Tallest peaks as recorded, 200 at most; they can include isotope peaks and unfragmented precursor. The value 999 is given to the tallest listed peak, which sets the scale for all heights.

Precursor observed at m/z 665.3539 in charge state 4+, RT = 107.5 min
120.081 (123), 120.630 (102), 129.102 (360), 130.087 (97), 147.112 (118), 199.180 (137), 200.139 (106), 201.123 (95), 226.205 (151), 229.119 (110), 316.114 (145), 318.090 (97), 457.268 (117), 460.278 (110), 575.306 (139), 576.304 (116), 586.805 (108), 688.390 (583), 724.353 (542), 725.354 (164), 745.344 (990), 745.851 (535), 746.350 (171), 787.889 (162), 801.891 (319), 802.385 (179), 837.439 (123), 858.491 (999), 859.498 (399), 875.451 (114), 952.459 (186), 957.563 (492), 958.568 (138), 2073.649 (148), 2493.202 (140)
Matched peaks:
m/z 147.112: y1
m/z 460.278: y4
m/z 575.306: y5
m/z 688.390: y6
m/z 858.491: y8
m/z 957.563: y9
m/z 200.139: b2
m/z 586.805: b11++
m/z 745.344: b14++
m/z 801.891: b15++
m/z 129.102: y1-H2O
m/z 130.087: y1-NH3
m/z 201.123: internal-DL-CO
m/z 229.119: internal-DL
m/z 316.114: internal-DEA
m/z 745.851: b14++ isotope
m/z 746.350: b14++ 2nd isotope
m/z 802.385: b15++ isotope
m/z 859.498: y8 isotope
m/z 958.568: y9 isotope
What it could be:
  AKEAMDKGELVSDDLVVGIIDEALK (highly likely)
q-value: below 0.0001
Protein: adenylate kinase (A0A3Q7FPB3)
Protein positions: 80-104
Protein's organism: Solanum lycopersicum
Observed mass: 2657.386 Da

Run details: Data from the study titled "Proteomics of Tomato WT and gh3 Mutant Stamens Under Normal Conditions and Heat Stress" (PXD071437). Sample organism: Solanum lycopersicum. Experimental condition: strain: Micro-Tom; material: stamens from 10 mm floral buds. The peptides come from proteins digested with trypsin. Instrument: Q Exactive.